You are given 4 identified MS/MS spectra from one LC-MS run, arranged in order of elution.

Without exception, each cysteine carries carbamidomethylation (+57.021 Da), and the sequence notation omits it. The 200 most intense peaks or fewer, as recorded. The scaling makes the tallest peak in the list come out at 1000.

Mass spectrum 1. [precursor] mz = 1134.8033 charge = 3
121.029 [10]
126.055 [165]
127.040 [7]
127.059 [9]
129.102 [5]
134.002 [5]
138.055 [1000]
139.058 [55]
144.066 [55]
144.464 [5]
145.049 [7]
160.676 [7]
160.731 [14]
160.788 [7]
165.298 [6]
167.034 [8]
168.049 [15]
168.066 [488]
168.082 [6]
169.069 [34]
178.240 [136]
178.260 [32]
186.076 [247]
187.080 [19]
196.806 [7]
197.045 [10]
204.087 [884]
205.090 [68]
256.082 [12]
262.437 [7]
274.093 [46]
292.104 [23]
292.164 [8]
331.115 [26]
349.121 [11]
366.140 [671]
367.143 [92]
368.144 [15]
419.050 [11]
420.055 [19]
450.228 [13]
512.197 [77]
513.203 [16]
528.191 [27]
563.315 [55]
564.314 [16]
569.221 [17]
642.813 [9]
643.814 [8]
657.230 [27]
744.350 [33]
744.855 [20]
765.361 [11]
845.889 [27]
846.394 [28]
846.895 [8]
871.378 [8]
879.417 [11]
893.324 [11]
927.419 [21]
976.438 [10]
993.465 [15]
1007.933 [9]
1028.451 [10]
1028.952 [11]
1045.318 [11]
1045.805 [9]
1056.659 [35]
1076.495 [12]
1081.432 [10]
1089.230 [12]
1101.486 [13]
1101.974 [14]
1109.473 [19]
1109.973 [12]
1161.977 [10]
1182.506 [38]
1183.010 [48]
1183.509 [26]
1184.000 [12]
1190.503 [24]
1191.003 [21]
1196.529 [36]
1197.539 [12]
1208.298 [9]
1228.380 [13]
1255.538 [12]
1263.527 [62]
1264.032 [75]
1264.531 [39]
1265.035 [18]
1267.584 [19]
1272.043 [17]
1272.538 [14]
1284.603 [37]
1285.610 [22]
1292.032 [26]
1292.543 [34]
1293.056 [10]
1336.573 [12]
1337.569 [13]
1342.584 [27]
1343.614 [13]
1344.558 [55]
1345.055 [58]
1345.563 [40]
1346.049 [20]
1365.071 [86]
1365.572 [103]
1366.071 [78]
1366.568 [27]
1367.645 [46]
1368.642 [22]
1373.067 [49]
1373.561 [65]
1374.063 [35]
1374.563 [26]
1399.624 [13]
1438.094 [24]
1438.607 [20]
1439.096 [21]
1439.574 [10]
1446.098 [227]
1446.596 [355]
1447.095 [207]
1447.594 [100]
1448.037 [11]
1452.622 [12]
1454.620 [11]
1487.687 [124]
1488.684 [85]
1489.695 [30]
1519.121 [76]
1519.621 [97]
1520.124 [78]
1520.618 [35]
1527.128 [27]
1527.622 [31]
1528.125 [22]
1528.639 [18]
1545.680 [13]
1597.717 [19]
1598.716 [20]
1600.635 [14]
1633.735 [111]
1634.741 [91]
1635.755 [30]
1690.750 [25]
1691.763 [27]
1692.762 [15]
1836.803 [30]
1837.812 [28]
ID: YKNNSDISSTR with an N-glycan of about 2118 Da, composition not settled (90%)
What each peak is: 138.055 = ox HexNAc fragment, 139.058 = ox HexNAc fragment 13C, 144.066 = ox HexNAc fragment, 168.066 = ox HexNAc-2H2O, 169.069 = ox HexNAc-2H2O 13C, 186.076 = ox HexNAc-H2O, 187.080 = ox HexNAc-H2O 13C, 204.087 = ox HexNAc, 205.090 = ox HexNAc 13C, 366.140 = ox HexHexNAc, 367.143 = ox HexHexNAc 13C, 368.144 = ox HexHexNAc 13C2, 450.228 = y4, 512.197 = ox HexHexNAcFuc, 513.203 = ox HexHexNAcFuc 13C, 528.191 = ox Hex2HexNAc, 563.315 = y5, 564.314 = y5 13C, 744.350 = Y1^2, 744.855 = Y1^2 13C, 765.361 = y7, 845.889 = Y2^2, 846.394 = Y2^2 13C, 846.895 = Y2^2 13C2, 879.417 = y8, 976.438 = y9-17, 993.465 = y9, 1284.603 = Y0, 1285.610 = Y0 13C, 1487.687 = Y1, 1488.684 = Y1 13C, 1489.695 = Y1 13C2, 1633.735 = Y1+Fuc, 1634.741 = Y1+Fuc 13C, 1635.755 = Y1+Fuc 13C2, 1690.750 = Y2, 1691.763 = Y2 13C, 1692.762 = Y2 13C2, 1836.803 = Y2+Fuc, 1837.812 = Y2+Fuc 13C

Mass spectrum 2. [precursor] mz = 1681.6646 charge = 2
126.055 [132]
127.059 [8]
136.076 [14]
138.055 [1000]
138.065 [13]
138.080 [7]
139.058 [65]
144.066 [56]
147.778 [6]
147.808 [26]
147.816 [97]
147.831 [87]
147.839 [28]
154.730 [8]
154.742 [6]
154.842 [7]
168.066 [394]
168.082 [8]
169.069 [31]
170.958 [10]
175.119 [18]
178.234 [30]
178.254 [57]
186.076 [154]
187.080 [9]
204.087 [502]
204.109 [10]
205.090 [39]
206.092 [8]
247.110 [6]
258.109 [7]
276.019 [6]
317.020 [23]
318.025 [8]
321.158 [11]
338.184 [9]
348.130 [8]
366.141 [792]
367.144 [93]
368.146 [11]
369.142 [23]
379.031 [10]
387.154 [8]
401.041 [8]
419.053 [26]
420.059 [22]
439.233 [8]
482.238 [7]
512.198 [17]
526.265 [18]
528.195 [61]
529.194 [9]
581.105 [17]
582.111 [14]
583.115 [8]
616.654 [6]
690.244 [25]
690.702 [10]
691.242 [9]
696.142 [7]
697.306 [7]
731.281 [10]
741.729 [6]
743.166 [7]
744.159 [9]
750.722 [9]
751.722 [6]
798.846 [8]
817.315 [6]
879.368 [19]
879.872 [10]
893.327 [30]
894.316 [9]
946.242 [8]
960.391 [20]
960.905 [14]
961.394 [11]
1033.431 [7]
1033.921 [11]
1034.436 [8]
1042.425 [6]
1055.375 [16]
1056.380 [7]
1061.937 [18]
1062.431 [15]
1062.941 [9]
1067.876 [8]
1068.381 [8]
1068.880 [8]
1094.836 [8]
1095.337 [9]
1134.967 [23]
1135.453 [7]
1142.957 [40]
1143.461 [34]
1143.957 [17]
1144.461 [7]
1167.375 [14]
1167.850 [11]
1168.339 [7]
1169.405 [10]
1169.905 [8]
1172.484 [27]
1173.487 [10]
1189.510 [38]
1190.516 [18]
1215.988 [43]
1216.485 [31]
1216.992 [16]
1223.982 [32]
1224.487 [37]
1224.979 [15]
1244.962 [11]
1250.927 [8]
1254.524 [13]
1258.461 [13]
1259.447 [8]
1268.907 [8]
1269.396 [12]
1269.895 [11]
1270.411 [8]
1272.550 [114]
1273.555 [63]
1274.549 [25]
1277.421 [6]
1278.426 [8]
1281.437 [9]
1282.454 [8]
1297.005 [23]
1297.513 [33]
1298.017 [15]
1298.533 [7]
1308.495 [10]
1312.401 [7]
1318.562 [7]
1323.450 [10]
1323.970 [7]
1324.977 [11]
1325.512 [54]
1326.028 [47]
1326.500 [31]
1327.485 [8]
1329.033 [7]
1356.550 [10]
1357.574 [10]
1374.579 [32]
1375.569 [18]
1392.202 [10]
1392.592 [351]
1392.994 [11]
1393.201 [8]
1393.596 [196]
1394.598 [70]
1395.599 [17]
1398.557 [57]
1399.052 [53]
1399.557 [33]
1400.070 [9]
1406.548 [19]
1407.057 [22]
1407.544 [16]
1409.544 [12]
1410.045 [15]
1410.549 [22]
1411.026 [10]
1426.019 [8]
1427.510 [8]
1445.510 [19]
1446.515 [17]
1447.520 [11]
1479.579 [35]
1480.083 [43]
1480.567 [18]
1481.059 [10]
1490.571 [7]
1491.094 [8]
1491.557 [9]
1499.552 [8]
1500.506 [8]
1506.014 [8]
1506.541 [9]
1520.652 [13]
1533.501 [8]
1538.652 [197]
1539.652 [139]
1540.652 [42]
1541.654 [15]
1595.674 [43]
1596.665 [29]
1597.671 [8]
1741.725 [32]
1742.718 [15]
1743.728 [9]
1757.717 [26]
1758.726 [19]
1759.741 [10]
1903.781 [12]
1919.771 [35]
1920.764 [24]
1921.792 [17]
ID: EEQFNSTYR with an N-glycan of about 2189 Da, composition not settled (90%)
What each peak is: 136.076 = imm Y, 138.055 = ox HexNAc fragment, 139.058 = ox HexNAc fragment 13C, 144.066 = ox HexNAc fragment, 168.066 = ox HexNAc-2H2O, 169.069 = ox HexNAc-2H2O 13C, 175.119 = y1, 186.076 = ox HexNAc-H2O, 187.080 = ox HexNAc-H2O 13C, 204.087 = ox HexNAc, 205.090 = ox HexNAc 13C, 206.092 = ox HexNAc 13C2, 258.109 = EQ internal, 321.158 = y2-17, 366.141 = ox HexHexNAc, 367.144 = ox HexHexNAc 13C, 368.146 = ox HexHexNAc 13C2, 369.142 = b3-18, 512.198 = ox HexHexNAcFuc, 526.265 = y4, 528.195 = ox Hex2HexNAc, 529.194 = ox Hex2HexNAc 13C, 1741.725 = Y3, 1742.718 = Y3 13C, 1743.728 = Y3 13C2, 1903.781 = Y4

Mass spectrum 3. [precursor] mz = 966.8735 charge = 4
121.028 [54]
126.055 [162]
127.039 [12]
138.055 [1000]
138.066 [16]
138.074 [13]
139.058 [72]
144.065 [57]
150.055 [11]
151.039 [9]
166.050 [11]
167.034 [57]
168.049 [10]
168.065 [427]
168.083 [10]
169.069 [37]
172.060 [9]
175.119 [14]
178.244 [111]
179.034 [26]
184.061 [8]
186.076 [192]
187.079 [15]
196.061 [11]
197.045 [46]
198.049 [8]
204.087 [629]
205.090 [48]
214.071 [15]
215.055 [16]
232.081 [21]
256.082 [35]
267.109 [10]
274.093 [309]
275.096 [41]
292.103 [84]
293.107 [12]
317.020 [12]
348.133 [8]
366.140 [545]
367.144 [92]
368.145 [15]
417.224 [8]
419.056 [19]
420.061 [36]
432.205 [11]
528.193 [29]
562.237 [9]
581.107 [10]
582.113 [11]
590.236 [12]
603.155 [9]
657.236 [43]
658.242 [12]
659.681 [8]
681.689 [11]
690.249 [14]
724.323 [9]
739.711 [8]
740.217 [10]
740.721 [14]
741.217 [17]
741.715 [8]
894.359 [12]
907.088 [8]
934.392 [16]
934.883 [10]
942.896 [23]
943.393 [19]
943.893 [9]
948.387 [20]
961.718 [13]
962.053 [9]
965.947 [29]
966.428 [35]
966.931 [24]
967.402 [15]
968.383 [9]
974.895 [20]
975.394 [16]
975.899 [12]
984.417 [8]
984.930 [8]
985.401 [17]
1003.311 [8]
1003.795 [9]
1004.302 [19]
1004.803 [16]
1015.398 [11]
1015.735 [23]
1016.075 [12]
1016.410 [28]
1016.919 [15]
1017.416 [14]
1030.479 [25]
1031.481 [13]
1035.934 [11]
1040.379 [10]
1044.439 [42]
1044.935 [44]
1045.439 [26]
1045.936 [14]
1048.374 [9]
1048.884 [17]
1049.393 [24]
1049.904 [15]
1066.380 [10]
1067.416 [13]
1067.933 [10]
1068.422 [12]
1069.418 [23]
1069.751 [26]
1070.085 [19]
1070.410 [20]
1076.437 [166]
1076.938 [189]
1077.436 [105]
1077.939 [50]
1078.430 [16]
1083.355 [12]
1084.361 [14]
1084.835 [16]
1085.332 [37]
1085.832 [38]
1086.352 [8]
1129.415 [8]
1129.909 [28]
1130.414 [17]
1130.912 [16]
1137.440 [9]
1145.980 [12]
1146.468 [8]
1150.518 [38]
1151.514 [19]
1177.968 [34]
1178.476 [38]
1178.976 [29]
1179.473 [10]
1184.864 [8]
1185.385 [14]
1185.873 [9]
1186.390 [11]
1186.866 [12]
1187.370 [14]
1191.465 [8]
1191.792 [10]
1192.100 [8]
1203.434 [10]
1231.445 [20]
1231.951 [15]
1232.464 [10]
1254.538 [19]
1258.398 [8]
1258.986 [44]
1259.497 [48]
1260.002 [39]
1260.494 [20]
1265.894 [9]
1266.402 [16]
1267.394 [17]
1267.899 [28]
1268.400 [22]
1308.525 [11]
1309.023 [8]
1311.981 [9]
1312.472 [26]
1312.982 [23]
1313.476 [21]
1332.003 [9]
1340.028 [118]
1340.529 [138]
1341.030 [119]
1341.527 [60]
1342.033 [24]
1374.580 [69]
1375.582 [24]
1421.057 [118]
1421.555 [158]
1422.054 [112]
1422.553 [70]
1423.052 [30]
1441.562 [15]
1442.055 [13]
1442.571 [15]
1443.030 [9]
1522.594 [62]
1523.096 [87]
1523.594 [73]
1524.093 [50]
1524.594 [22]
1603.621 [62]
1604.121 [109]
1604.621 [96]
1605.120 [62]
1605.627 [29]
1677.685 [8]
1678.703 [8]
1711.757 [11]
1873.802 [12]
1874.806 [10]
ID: HEEGHM[Oxidation]LN[Glycan:HexNAc4Hex5NeuAc1]CTCFGQGR via the M+2 peak (90%)
Share of listed intensity explained: 63% | Taxon: Homo sapiens
What each peak is: 138.055 = ox HexNAc fragment, 139.058 = ox HexNAc fragment 13C, 144.065 = ox HexNAc fragment, 168.065 = ox HexNAc-2H2O, 169.069 = ox HexNAc-2H2O 13C, 175.119 = y1, 186.076 = ox HexNAc-H2O, 187.079 = ox HexNAc-H2O 13C, 204.087 = ox HexNAc, 205.090 = ox HexNAc 13C, 267.109 = b2, 274.093 = ox NeuAc-H2O, 275.096 = ox NeuAc-H2O 13C, 292.103 = ox NeuAc, 293.107 = ox NeuAc 13C, 366.140 = ox HexHexNAc, 367.144 = ox HexHexNAc 13C, 368.145 = ox HexHexNAc 13C2, 528.193 = ox Hex2HexNAc, 562.237 = a5, 590.236 = b5, 657.236 = ox HexHexNAcNeuAc, 658.242 = ox HexHexNAcNeuAc 13C, 974.895 = Y0^2, 975.394 = Y0^2 13C, 975.899 = Y0^2 13C2, 985.401 = y8, 1076.437 = Y1^2, 1076.938 = Y1^2 13C, 1077.436 = Y1^2 13C2, 1077.939 = Y1^2 13C3, 1177.968 = Y2^2, 1178.476 = Y2^2 13C, 1178.976 = Y2^2 13C2, 1179.473 = Y2^2 13C3, 1258.986 = Y3^2, 1259.497 = Y3^2 13C, 1260.002 = Y3^2 13C2, 1260.494 = Y3^2 13C3, 1340.028 = Y4^2, 1340.529 = Y4^2 13C, 1341.030 = Y4^2 13C2, 1341.527 = Y4^2 13C3, 1421.057 = Y5^2, 1421.555 = Y5^2 13C, 1422.054 = Y5^2 13C2, 1422.553 = Y5^2 13C3

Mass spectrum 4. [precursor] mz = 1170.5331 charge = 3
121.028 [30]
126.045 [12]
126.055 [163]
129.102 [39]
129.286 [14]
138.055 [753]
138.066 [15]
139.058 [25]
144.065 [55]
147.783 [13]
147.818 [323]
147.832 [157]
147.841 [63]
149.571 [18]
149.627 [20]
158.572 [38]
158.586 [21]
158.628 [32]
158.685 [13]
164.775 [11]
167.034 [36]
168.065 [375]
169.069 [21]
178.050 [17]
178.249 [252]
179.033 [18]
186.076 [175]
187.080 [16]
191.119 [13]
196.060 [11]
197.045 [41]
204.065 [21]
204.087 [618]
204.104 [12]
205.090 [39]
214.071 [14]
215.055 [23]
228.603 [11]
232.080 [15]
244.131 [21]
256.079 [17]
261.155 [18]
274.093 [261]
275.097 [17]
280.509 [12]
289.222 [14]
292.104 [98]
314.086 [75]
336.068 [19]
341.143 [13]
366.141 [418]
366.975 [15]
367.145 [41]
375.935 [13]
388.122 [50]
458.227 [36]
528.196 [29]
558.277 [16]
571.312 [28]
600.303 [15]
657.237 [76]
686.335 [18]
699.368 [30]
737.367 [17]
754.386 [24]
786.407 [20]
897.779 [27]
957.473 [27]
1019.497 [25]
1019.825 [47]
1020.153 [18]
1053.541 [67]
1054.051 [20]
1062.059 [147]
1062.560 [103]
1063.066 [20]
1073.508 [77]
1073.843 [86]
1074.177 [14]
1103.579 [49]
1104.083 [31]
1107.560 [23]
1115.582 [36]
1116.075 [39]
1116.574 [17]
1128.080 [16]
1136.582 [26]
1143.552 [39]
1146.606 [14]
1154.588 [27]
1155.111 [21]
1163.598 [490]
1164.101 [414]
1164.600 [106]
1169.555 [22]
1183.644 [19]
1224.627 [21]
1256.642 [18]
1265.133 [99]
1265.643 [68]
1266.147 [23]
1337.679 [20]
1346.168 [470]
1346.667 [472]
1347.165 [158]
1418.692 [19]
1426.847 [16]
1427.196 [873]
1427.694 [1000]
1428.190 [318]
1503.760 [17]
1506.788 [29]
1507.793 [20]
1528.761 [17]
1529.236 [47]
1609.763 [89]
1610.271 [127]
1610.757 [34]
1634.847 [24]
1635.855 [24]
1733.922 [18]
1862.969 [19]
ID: VDKDLQSLEDILHQVEN[Glycan:HexNAc3Hex3NeuAc1]K (90%)
Share of listed intensity explained: 75% | Taxon: Homo sapiens
What each peak is: 129.102 = y1-18, 138.055 = ox HexNAc fragment, 139.058 = ox HexNAc fragment 13C, 144.065 = ox HexNAc fragment, 168.065 = ox HexNAc-2H2O, 169.069 = ox HexNAc-2H2O 13C, 186.076 = ox HexNAc-H2O, 187.080 = ox HexNAc-H2O 13C, 204.087 = ox HexNAc, 205.090 = ox HexNAc 13C, 244.131 = y2-17, 261.155 = y2, 274.093 = ox NeuAc-H2O, 275.097 = ox NeuAc-H2O 13C, 292.104 = ox NeuAc, 366.141 = ox HexHexNAc, 367.145 = ox HexHexNAc 13C, 458.227 = b4, 528.196 = ox Hex2HexNAc, 571.312 = b5, 600.303 = y5-17, 657.237 = ox HexHexNAcNeuAc, 699.368 = b6, 737.367 = y6-17, 754.386 = y6, 786.407 = b7, 897.779 = Y3^3, 1062.059 = Y0^2, 1062.560 = Y0^2 13C, 1063.066 = Y0^2 13C2, 1143.552 = b10, 1163.598 = Y1^2, 1164.101 = Y1^2 13C, 1164.600 = Y1^2 13C2, 1224.627 = y10, 1256.642 = b11, 1265.133 = Y2^2, 1265.643 = Y2^2 13C, 1266.147 = Y2^2 13C2, 1346.168 = Y3^2, 1346.667 = Y3^2 13C, 1347.165 = Y3^2 13C2, 1427.196 = Y4^2, 1427.694 = Y4^2 13C, 1428.190 = Y4^2 13C2, 1506.788 = b13, 1507.793 = b13 13C, 1634.847 = b14, 1635.855 = b14 13C, 1733.922 = b15, 1862.969 = b16

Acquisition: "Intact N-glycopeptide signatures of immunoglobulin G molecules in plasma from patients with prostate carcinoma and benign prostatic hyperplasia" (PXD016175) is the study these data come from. Biological source: Homo sapiens. The sample: material: blood plasma, purified IgG; clinical group: benign prostatic hyperplasia; extract: HILIC N-glycopeptide enrichment. The peptides come from proteins digested with trypsin. MS2 spectra: HCD, acquired on Orbitrap Fusion Lumos.